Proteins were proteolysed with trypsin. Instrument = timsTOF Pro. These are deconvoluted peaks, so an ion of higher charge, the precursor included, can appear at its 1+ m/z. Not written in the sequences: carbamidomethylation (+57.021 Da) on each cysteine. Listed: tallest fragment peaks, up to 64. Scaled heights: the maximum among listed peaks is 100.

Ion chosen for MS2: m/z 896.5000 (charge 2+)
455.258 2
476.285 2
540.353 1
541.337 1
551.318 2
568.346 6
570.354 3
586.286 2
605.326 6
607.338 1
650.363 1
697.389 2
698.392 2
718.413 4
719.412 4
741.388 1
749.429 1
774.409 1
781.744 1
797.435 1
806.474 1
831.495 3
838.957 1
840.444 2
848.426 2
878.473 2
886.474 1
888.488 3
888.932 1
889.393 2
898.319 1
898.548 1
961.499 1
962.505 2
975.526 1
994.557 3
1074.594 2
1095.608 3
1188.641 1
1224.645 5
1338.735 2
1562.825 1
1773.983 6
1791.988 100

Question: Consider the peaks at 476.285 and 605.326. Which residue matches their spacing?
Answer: Between the peaks lies a gap of 129.041, matching glutamate (E), for which the residue mass is 129.043.

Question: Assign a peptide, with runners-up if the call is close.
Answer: IVGANIETYLLEK[+86.0368]SR
Conf.: highly likely, 90%
Other candidates: n/a

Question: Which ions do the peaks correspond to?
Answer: prec 1791.988; y(4) 605.326; b(6) 568.346; y(9) 1224.645; y(5) 718.413; y(8) 1095.608; y(6) 831.495; y(7) 994.557; internal-LLEK[+86.0368] 570.354; y(3) 476.285; b(10) 1074.594; b(5) 455.258; b(6)-NH3 551.318; b(7) 697.389; y(13)-NH3 1562.825; a(6) 540.353; b(9) 961.499

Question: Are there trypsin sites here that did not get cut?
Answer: Zero.

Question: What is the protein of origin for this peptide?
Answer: Myosin-10 (Myh10, Q61879), residues 256 to 270; the same sequence is also encoded elsewhere (other genes: 3).